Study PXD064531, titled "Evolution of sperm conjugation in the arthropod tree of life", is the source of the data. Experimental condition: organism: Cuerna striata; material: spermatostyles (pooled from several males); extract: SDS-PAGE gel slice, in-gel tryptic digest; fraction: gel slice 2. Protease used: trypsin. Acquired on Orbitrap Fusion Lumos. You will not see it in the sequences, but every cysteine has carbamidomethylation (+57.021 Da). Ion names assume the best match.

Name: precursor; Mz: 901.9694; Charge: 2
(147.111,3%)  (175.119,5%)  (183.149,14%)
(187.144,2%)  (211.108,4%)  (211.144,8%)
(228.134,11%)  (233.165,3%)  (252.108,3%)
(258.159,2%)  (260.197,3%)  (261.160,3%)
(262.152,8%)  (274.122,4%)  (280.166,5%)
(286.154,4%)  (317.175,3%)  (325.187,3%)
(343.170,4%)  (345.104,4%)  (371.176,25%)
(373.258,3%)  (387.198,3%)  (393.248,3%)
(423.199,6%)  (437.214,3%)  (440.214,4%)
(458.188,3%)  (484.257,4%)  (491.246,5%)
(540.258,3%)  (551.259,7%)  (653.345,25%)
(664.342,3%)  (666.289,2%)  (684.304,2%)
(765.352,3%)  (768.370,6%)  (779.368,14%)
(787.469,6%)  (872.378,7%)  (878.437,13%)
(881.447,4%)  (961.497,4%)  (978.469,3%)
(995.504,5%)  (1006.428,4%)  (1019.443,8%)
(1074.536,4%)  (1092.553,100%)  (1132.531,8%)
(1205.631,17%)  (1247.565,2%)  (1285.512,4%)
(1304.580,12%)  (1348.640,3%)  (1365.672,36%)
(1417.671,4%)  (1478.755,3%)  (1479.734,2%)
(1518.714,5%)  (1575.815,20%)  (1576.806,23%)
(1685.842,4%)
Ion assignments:
y1 175.12
int. PI-28 183.15
b2-17 211.11
int. PI 211.14
b2 228.13
int. IC 274.12
b3 325.19
int. PIC 371.18
int. PNID 440.21
int. PICL 484.26
y4 540.26
y5 653.35
y6 768.37
y7 881.45
y8-17 978.47
y8 995.50
y9-18 1074.54
y9 1092.55
y10 1205.63
y11-17 1348.64
y11 1365.67
y12 1478.76
y13 1575.82
y13+i 1576.81
y14-18 1685.84
Matches:
#1 VQPICLPNIDISMFR (99%)
Modified residues: only the fixed ones
Molecular formula: C80H131N21O22S2
Calculated mass: 1801.9219 Da
Intensity explained: 65%